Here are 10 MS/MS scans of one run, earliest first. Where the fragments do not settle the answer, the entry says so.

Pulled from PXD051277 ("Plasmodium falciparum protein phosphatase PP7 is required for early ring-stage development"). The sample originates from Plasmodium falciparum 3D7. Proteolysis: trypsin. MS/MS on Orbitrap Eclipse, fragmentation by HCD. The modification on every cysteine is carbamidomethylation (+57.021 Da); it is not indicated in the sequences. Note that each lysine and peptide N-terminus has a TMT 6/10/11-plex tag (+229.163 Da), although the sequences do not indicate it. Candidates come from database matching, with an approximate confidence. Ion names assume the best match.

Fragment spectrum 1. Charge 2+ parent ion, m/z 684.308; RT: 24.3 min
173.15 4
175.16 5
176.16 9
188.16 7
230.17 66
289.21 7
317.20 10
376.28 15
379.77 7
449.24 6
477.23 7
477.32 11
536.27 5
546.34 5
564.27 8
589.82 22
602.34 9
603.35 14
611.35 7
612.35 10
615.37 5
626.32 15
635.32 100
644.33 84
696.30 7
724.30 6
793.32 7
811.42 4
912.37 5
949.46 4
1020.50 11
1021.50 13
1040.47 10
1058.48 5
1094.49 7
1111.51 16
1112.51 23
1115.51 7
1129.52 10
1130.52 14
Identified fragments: 230.17 [whole tag], 289.21 [a1], 317.20 [b1], 376.28 [y1], 449.24 [a2], 477.23 [b2], 477.32 [y2], 536.27 [a3], 546.34 [y3-H3PO4], 564.27 [b3], 626.32 [y3-H2O], 635.32 [precursor-H3PO4++], 644.33 [y3], 696.30 [a4], 724.30 [b4], 793.32 [b5-H3PO4]
Possible identities:
1) SCSCS(ph)TK | strong, 95%
Mods: phosphorylation on S5 | Bond coverage: 6 of 6

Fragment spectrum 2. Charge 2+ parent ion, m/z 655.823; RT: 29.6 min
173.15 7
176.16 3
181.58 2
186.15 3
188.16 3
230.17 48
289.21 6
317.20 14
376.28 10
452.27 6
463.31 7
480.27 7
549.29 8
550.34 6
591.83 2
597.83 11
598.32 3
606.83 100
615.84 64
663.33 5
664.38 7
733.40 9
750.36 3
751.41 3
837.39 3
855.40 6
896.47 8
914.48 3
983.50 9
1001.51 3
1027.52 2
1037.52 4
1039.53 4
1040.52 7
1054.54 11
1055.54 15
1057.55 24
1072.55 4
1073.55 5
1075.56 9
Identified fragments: 230.17 [whole tag], 289.21 [a1], 317.20 [b1], 376.28 [y1], 452.27 [a2], 463.31 [y2], 480.27 [b2], 549.29 [b3-H3PO4], 550.34 [y3], 606.83 [precursor-H3PO4++], 663.33 [b4-H3PO4], 664.38 [y4], 733.40 [y5-H3PO4], 750.36 [b5-H3PO4], 837.39 [b6-H3PO4], 896.47 [y6-H3PO4]
Possible identities:
1) SYS(ph)NSSK | very strong, 99%
Mods: phosphorylation on S3 | Bond coverage: 6 of 6

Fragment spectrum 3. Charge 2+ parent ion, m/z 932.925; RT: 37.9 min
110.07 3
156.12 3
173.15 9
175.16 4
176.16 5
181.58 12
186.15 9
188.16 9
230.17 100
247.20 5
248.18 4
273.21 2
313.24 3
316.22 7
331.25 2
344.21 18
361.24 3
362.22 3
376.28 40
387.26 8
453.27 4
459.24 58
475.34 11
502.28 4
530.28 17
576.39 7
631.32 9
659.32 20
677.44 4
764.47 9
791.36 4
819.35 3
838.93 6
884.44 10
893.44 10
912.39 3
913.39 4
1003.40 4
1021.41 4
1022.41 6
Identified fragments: 230.17 [whole tag], 316.22 [a1], 344.21 [b1], 376.28 [y1], 459.24 [b2], 475.34 [y2], 502.28 [a3], 530.28 [b3], 576.39 [y3], 631.32 [a4], 659.32 [b4], 677.44 [y4], 764.47 [y5], 791.36 [a5], 819.35 [b5], 1003.40 [b7-H3PO4]
Possible identities:
1) NDAECS(ph)DSTTVK | strong, 90%
2) NDAECSDS(ph)TTVK | very weak, 10%
These differ only in where the modification sits.
Mods: phosphorylation on S6 | Bond coverage: 10 of 11

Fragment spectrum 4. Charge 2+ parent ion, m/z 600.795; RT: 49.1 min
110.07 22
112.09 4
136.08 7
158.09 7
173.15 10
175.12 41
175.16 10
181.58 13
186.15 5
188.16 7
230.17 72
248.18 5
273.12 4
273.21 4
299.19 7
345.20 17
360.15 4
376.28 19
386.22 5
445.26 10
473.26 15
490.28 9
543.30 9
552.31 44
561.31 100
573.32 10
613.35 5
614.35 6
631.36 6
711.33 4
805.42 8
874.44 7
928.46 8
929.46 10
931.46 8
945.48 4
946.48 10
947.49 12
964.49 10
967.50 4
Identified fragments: 112.09 [imm. R-NH3], 158.09 [y1-NH3], 175.12 [y1], 230.17 [whole tag], 273.12 [y2-NH3], 360.15 [y3-NH3], 386.22 [b2-H3PO4], 613.35 [b4-H3PO4], 711.33 [b4]
Possible identities:
1) S(ph)SINISDR | moderate, 65%
2) SS(ph)INISDR | very weak, 25%
These differ only in where the modification sits.

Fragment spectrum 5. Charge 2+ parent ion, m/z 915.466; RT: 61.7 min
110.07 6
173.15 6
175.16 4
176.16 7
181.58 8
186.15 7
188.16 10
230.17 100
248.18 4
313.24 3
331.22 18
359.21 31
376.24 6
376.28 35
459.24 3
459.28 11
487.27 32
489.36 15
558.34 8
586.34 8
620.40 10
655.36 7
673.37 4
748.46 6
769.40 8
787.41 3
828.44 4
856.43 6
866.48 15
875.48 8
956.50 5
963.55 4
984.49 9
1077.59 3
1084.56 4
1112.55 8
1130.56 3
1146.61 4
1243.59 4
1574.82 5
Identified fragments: 230.17 [whole tag], 331.22 [a1], 359.21 [b1], 376.28 [y1], 459.28 [a2], 487.27 [b2], 489.36 [y2], 558.34 [a3], 586.34 [b3], 620.40 [y3], 655.36 [b4-H3PO4], 748.46 [y4], 769.40 [b5-H3PO4], 856.43 [b6-H3PO4], 866.48 [precursor-H3PO4++], 963.55 [y6], 984.49 [b7-H3PO4], 1077.59 [y7], 1112.55 [b8-H3PO4], 1146.61 [y8-H3PO4], 1243.59 [b9-H3PO4]
Possible identities:
1) EQVS(ph)NSQQMLK | weak, 50%
2) EQVSNS(ph)QQMLK | weak, 50%
These differ only in where the modification sits.

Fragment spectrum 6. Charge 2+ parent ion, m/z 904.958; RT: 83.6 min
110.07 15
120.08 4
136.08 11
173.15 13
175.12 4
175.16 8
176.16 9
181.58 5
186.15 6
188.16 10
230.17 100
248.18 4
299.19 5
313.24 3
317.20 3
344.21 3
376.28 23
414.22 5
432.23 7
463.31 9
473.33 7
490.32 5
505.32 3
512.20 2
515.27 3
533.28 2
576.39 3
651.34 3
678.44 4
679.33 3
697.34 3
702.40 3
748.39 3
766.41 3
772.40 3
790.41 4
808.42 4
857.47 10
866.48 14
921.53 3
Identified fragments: 136.08 [imm. Y], 230.17 [whole tag], 317.20 [b1], 376.28 [y1], 414.22 [b2-H2O], 432.23 [b2], 463.31 [y2], 515.27 [b3-H2O], 533.28 [b3], 576.39 [y3]
Possible identities:
1) SDTY(ph)INETISK | moderate, 65%
2) SDTYINET(ph)ISK | very weak, 30%
These differ only in where the modification sits.

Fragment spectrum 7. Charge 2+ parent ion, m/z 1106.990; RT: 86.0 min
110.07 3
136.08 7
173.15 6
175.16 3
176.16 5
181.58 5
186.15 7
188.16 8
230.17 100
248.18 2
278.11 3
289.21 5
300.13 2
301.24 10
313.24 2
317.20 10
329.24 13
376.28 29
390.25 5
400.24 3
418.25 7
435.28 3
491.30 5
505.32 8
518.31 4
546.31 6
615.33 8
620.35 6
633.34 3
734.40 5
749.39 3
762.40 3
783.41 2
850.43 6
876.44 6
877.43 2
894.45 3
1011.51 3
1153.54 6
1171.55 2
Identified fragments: 136.08 [imm. Y], 230.17 [whole tag], 301.24 [a1], 329.24 [b1], 376.28 [y1], 505.32 [y2], 620.35 [y3], 762.40 [b5-H3PO4], 783.41 [y4], 877.43 [b6-H3PO4]
Possible identities:
1) VYSS(ph)NDEYYYDEK | weak, 45%
2) VYS(ph)SNDEYYYDEK | weak, 45%
These differ only in where the modification sits.

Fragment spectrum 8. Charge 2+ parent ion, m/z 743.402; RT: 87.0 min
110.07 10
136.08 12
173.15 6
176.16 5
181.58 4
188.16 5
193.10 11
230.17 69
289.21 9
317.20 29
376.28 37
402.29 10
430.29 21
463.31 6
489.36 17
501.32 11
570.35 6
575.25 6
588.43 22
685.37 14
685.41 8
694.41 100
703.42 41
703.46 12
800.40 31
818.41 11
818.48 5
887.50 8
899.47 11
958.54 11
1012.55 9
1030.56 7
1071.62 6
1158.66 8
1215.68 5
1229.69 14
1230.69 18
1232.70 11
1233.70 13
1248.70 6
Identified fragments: 230.17 [whole tag], 289.21 [a1], 317.20 [b1], 376.28 [y1], 402.29 [a2], 430.29 [b2], 489.36 [y2], 501.32 [b3], 570.35 [b4-H3PO4], 588.43 [y3], 685.37 [b5-H3PO4], 694.41 [precursor-H3PO4++], 703.46 [y4], 800.40 [b6-H3PO4], 818.48 [y5], 887.50 [y6-H3PO4], 899.47 [b7-H3PO4], 958.54 [y7-H3PO4], 1012.55 [b8-H3PO4], 1071.62 [y8-H3PO4]
Possible identities:
1) SLAS(ph)DDVLK | very strong, 99%
Mods: phosphorylation on S4 | Bond coverage: 8 of 8

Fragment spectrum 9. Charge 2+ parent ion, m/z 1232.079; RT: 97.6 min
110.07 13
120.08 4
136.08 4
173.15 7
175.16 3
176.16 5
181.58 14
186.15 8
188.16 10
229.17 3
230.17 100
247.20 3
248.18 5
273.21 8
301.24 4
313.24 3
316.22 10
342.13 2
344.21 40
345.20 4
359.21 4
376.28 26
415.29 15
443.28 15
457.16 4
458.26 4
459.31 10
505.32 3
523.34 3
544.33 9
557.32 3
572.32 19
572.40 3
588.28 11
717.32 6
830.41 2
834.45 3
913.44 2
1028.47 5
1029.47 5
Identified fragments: 120.08 [imm. F], 230.17 [whole tag], 316.22 [a1], 342.13 [internal PED], 344.21 [b1], 376.28 [y1], 415.29 [a2], 443.28 [b2], 457.16 [internal PEDD], 459.31 [y2-CH4SO], 544.33 [a3], 572.32 [b3], 572.40 [y3-CH4SO], 913.44 [b6], 1028.47 [b7], 1029.47 [b7 13C]
Possible identities:
1) NVEPEDDFGSLNS(ph)NIM(ox)K | weak, 55%
2) NVEPEDDFGS(ph)LNSNIM(ox)K | very weak, 35%
These differ only in where the modification sits.

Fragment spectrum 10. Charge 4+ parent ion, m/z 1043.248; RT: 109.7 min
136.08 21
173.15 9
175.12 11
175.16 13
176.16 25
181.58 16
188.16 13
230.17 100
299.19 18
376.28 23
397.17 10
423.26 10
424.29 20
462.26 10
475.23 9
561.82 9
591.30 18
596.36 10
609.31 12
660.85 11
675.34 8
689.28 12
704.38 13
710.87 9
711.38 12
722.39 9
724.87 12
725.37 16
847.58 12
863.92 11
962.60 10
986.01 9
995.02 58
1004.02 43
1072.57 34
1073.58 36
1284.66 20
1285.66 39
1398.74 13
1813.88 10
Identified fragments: 136.08 [imm. Y], 230.17 [whole tag], 376.28 [y1], 423.26 [b3++], 424.29 [y3++], 724.87 [b8-H3PO4++], 725.37 [b8-H3PO4++ 13C], 847.58 [y3], 962.60 [y4]
Possible identities:
1) EKEFEES(ph)EYNQS(ph)IYNENDDIIDNKK | very weak, 30%
2) EKEFEES(ph)EY(ph)NQSIYNENDDIIDNKK | very weak, 15%
3) EKEFEES(ph)EYNQSIY(ph)NENDDIIDNKK | very weak, 15%
These differ only in where the modification sits.